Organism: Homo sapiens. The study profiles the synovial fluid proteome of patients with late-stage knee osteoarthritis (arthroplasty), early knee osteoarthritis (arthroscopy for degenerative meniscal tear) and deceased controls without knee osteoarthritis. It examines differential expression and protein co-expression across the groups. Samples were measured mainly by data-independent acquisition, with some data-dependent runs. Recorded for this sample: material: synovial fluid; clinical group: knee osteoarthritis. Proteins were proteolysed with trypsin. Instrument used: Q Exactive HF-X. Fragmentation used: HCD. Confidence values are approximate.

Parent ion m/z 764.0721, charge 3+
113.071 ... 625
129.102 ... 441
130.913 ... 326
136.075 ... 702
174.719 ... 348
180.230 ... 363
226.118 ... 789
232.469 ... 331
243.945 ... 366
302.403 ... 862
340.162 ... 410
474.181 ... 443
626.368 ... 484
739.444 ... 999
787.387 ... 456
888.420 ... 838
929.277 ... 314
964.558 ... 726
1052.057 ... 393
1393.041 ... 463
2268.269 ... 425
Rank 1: LNAAK(+57.02)ALPQPQNVTSLLGC(+57.02)TH (0.30); or (+57.02)-LNAAKALPQPQNVTSLLGC(+57.02)TH (0.10); or anything else (0.60)
The doubt is over which residue is modified.
Neutral mass: 2289.194 Da
Fragment ions under the best match:
739.44	b7+
888.42	y8+
964.56	b9+
626.37	b6+
787.39	y7+
474.18	y4+
340.16	internal-PQN